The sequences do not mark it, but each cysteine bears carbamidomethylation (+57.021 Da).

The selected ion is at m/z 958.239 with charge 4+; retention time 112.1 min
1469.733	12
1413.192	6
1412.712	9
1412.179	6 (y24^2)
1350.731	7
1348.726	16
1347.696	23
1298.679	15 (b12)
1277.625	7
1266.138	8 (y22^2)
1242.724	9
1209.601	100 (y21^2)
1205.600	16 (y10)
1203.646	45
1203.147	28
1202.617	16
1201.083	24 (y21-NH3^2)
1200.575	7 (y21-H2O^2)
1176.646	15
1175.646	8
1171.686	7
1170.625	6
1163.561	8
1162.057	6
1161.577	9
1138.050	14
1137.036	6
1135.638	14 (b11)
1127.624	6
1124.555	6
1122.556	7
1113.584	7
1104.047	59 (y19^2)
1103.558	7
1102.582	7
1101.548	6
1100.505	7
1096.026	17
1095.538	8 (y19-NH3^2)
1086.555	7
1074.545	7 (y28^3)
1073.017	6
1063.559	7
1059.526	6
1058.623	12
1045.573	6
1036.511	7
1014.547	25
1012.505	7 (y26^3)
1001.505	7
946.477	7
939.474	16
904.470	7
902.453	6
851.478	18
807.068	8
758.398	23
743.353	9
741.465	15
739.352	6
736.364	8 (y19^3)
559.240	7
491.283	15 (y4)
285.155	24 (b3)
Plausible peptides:
#1 GVQPLLDAVLEYLPNPSEVQNYAILNKEDDSKEK via the M+1 peak	85%
PTMs: none; Chemical formula: C170H270N42O58; Share of listed intensity explained: 37%; Cleavages seen: 10 of 33; Protein match: Elongation factor G, mitochondrial (GFM1, Q96RP9); Protein positions: 305-338; Measured neutral mass: 3828.927 Da (M+1 peak); Residues the ladder does not order: G1-Q3, P4-L6, D7-A8, V9-L10, P14-N15, P16-I24, L25-D30, S31-K34

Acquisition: This sample is of Homo sapiens origin. Experimental condition: material: lung tissue; clinical group: adjacent non-malignant lung tissue; method: nanoLC-MS/MS, Q Exactive Plus, data-dependent, label-free. enzyme=trypsin. The experiment used HCD for fragmentation.